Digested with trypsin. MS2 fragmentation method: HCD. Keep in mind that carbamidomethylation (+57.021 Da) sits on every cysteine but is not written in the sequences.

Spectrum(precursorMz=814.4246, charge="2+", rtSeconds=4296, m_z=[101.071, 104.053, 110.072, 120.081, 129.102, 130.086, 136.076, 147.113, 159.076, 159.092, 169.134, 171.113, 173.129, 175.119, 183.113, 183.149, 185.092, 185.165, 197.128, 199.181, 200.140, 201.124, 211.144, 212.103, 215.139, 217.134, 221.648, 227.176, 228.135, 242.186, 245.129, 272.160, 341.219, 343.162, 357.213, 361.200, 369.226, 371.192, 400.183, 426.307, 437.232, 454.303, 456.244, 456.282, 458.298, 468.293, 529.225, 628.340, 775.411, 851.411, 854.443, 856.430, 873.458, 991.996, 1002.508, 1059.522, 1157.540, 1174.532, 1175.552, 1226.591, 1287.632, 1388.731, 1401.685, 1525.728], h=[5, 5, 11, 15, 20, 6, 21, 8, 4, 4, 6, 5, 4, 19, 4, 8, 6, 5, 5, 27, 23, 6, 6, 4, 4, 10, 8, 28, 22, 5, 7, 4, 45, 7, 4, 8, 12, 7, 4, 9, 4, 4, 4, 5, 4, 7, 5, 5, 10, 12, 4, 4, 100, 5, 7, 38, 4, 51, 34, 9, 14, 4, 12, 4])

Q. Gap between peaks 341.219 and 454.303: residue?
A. Observed 113.084, residue mass 113.084, matched to leucine or isoleucine (L/I).

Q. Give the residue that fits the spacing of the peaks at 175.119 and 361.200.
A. Measured gap 186.081 versus residue mass 186.079: a match to tryptophan (W).

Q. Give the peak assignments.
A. [(101.071, "imm Q"), (159.092, "imm W"), (175.119, "y1"), (185.092, "internal-PS"), (199.181, "a2"), (200.140, "internal-LN-CO"), (227.176, "b2"), (228.135, "internal-LN"), (341.219, "b3"), (343.162, "internal-NID"), (361.200, "y2"), (400.183, "internal-NIDG"), (426.307, "a4"), (437.232, "y7++"), (454.303, "b4"), (456.244, "internal-LNID"), (856.430, "y7-NH3"), (873.458, "y7"), (1002.508, "y8"), (1059.522, "y9"), (1287.632, "y11"), (1401.685, "y12")]

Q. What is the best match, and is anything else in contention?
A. LLNIDGEPSSQIWR
Estimated confidence: confident
Alternatives: -

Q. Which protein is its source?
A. Pleckstrin homology domain-containing family H member 2 (PLEKHH2, Q8IVE3), residues 936 to 949.

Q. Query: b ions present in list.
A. b2, b3 and b4.

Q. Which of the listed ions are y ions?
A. y1, y2, y7, y8, y9, y11 and y12.

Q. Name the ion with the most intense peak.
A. The ion at m/z 873.458 is y7, corresponding to the last 7 residues (PSSQIWR), charge 1+.